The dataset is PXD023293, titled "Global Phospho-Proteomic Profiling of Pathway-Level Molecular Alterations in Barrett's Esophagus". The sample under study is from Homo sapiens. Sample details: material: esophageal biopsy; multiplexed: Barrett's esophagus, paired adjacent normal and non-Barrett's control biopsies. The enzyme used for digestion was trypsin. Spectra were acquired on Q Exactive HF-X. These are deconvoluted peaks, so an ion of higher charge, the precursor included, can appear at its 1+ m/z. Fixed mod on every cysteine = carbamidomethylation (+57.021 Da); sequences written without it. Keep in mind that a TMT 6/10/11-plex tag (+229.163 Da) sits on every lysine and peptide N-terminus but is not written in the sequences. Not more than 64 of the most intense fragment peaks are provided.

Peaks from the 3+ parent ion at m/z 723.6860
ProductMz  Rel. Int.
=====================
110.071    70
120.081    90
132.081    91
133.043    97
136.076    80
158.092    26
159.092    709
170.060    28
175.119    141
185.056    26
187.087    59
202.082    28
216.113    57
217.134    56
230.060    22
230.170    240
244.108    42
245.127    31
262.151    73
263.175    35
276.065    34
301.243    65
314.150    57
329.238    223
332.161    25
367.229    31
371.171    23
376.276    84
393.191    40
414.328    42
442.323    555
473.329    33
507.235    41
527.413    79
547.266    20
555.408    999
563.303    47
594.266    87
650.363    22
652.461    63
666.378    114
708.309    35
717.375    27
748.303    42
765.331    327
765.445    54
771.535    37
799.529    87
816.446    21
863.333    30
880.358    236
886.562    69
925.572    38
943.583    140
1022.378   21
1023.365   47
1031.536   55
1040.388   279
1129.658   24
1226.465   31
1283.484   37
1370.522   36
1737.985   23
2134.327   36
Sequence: VIIPFSGWCDGNSNMSR
Assignment confidence: 99%
Modifications: only the fixed ones
Monoisotopic mass: 2168.0346 Da
Precursor mass error: +0.7 ppm
Bond coverage: 16 of 16
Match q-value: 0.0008
Measured neutral mass: 2168.036 Da
Order taken from the database: none
Peak assignments:
b(3)	555.408
imm(W)	159.092
b(2)	442.323
y(7)	765.331
y(9)	1040.388
whole tag	230.170
y(8)	880.358
b(1)	329.238
y(1)	175.119
b(7)	943.583
imm(C(cam))	133.043
imm(F)	120.081
y(5)	594.266
b(5)	799.529
a(3)	527.413
y(2)	262.151
b(6)	886.562
a(1)	301.243
b(4)	652.461
internal PFS-H2O	314.150
internal GW-CO	216.113
y(9)-NH3	1023.365
a(2)	414.328
y(7)-NH3	748.303
internal GW	244.108
y(4)	507.235
y(3)	393.191
b(7)-H2O	925.572
a(5)	771.535
y(11)	1283.484
y(12)	1370.522
y(6)	708.309
internal CD	276.065
y(2)-NH3	245.127
y(10)	1226.465
y(8)-NH3	863.333
internal NS	202.082
y(1)-NH3	158.092
internal PFS	332.161
b(8)	1129.658
y(9)-H2O	1022.378